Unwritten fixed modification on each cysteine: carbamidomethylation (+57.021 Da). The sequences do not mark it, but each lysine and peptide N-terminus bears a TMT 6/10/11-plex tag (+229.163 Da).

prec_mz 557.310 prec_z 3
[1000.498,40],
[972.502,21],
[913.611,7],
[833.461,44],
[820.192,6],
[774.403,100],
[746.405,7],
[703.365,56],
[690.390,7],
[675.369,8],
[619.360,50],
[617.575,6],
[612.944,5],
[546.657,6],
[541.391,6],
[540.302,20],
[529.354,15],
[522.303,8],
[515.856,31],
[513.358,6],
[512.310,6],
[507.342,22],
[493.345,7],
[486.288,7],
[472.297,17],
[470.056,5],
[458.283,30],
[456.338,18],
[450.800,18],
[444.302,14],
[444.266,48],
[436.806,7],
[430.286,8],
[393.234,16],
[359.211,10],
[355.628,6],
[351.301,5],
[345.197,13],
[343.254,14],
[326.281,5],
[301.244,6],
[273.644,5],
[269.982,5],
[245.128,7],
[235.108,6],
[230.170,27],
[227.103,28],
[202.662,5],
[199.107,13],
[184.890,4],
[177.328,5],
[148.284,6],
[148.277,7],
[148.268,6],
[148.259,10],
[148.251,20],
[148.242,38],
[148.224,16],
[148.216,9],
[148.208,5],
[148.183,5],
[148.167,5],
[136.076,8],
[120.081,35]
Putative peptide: EIFVDFAPFLSR
Confidence: very high
Could also be: none close
Elemental formula: C78[13C]4H121N16[15N]O20; Monoisotopic mass: 1668.9078 Da; Share of listed intensity explained: 22%; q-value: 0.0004; Observed mass: 1668.908 Da; Residues the ladder does not order: V4-D5, A7-P8, F9-R12
Explained peaks: 120.081 imm. F; 230.170 cleaved tag; 245.128 y2-NH3; 359.211 b1; 444.302 a2; 472.297 b2; 522.303 y4; 619.360 b3; 690.390 y6; 833.461 b5

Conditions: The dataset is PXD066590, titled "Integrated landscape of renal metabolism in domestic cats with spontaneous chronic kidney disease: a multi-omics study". The sample material stems from Felis catus. The sample: material: kidney medulla. The peptides come from proteins digested with trypsin. Analysis was carried out on Orbitrap Fusion Lumos.